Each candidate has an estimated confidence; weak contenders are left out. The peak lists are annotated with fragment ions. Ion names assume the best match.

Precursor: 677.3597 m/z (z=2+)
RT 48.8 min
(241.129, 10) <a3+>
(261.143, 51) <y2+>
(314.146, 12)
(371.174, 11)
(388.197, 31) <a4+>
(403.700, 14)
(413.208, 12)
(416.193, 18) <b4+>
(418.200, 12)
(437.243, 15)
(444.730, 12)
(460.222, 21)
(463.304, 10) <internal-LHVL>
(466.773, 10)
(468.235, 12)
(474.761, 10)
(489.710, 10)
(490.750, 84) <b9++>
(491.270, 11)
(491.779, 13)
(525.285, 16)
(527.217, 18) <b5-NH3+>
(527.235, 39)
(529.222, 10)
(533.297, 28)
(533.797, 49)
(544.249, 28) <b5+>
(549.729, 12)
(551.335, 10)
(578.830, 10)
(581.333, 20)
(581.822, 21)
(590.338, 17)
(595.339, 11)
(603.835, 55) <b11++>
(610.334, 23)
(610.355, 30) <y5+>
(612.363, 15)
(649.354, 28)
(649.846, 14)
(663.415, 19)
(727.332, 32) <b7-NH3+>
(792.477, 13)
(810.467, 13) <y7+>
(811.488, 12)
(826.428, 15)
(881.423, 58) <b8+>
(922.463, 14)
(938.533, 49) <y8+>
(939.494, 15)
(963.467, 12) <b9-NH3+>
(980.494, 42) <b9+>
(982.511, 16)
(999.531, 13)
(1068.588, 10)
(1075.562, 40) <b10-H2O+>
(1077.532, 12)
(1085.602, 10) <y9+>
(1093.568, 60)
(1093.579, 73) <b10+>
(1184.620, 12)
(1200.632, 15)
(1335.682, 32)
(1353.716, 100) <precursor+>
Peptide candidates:
1. GPNFQSLHVLLE 0.99
Formula: C62H96N16O18 | Calculated monoisotopic mass: 1352.7089 Da | Explained intensity: 50% | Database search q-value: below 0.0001 | Protein: Non-specific DNA-binding protein Dps/iron-binding ferritin-like antioxidant protein/ferroxidase (CCNA_02966, A0A0H3CBW7) | Position in protein: 44-55 | Species: Caulobacter vibrioides | Measured neutral mass: 1352.705 Da | Peptide ends: one end was not made by the enzyme

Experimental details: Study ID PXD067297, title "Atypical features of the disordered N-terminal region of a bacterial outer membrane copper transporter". The sample was taken from Caulobacter vibrioides NA1000. The sample: strain: NA1000; medium: PYE. Cleaved with trypsin. Instrument for these spectra: timsTOF Pro.